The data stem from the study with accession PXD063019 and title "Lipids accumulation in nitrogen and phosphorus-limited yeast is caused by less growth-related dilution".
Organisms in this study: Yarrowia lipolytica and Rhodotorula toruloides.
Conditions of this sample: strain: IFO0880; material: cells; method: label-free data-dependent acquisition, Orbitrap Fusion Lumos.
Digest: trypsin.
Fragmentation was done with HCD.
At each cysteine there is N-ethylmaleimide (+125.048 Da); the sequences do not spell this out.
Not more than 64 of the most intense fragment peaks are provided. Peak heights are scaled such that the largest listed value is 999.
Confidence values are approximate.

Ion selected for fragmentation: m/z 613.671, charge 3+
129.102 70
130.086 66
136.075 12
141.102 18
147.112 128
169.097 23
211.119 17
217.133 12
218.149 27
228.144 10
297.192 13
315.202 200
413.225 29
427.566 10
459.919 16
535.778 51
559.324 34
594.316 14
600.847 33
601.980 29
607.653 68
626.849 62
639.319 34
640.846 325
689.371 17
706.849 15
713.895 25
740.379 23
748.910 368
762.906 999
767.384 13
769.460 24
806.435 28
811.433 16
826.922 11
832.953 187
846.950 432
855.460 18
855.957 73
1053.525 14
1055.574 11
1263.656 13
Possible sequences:
- ARANPEQFRPIPFPAK (confident, 99%)
Modified residues: none | Theoretical neutral mass: 1837.9951 Da | Backbone bonds with an ion: 10 of 15 | Observed mass: 1837.991 Da
Fragment ions:
129.102 70 y1-H2O
130.086 66 y1-NH3
136.075 12 unknown
141.102 18 int(PA-CO)
147.112 128 y1
169.097 23 int(PA)
211.119 17 b2-NH3
217.133 12 unknown
218.149 27 y2
228.144 10 b2
297.192 13 y3-H2O
315.202 200 y3
413.225 29 b4
427.566 10 unknown
459.919 16 unknown
535.778 51 b9^2+
559.324 34 y5
594.316 14 unknown
600.847 33 y10^2+
601.980 29 unknown
607.653 68 unknown
626.849 62 unknown
639.319 34 b6
640.846 325 b11^2+
689.371 17 b12^2+
706.849 15 unknown
713.895 25 y12^2+
740.379 23 unknown
748.910 368 unknown
762.906 999 b13^2+
767.384 13 b7
769.460 24 y7
806.435 28 y14^2+
811.433 16 b14^2+
826.922 11 unknown
832.953 187 unknown
846.950 432 b15^2+
855.460 18 unknown
855.957 73 unknown
1053.525 14 b9-NH3
1055.574 11 unknown
1263.656 13 b11-NH3